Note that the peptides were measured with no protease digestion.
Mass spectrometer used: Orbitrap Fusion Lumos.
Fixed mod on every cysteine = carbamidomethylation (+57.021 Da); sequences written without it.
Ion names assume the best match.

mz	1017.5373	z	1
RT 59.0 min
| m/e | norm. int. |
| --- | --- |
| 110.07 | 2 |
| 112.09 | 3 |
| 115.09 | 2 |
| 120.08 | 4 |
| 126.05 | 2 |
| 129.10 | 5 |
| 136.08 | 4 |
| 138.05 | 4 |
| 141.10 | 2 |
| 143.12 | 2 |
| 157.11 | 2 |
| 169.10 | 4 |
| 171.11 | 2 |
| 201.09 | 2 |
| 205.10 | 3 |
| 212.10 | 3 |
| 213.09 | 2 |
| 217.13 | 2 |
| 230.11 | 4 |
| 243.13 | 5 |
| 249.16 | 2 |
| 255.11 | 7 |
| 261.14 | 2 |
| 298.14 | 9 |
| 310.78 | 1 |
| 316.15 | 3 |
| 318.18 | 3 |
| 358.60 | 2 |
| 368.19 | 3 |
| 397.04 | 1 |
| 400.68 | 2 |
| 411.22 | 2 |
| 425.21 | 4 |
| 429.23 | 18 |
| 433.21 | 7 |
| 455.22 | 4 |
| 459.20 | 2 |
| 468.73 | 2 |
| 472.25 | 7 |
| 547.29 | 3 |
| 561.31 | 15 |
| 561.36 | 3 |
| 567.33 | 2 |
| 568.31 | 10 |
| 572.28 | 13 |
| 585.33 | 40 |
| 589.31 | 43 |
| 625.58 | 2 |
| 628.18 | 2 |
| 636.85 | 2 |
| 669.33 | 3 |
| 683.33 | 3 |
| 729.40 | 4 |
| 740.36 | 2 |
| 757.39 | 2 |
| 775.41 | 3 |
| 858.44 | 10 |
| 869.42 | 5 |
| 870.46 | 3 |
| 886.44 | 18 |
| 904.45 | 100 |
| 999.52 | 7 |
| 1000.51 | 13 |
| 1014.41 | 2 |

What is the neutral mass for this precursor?
Subtract 1.00728 from the m/z and multiply the result by 1: 1016.530 Da.

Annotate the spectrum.
112.09: imm(R-NH3)
120.08: imm(F)
141.10: internal PA-CO
143.12: internal GI-CO
169.10: internal PA
171.11: internal GI
201.09: internal AE
205.10: b2
243.13: y2-H2O
261.14: y2
298.14: internal PAE
318.18: b3
411.22: y4-H2O
429.23: y4
433.21: b4
561.31: a5
567.33: y5-H2O
568.31: y5-NH3
572.28: b5-NH3
585.33: y5
589.31: b5
669.33: b6-NH3
683.33: y6-NH3
729.40: a7
740.36: b7-NH3
757.39: b7
858.44: a8
869.42: b8-NH3
870.46: y8
886.44: b8
999.52: parent-H2O
1000.51: parent-NH3

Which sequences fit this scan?
FGIDRPAEL
P(correct): 99%
Lower-ranked matches: none

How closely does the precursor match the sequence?
The mass error is +0.9 ppm, as the calculated m/z is 1017.5364.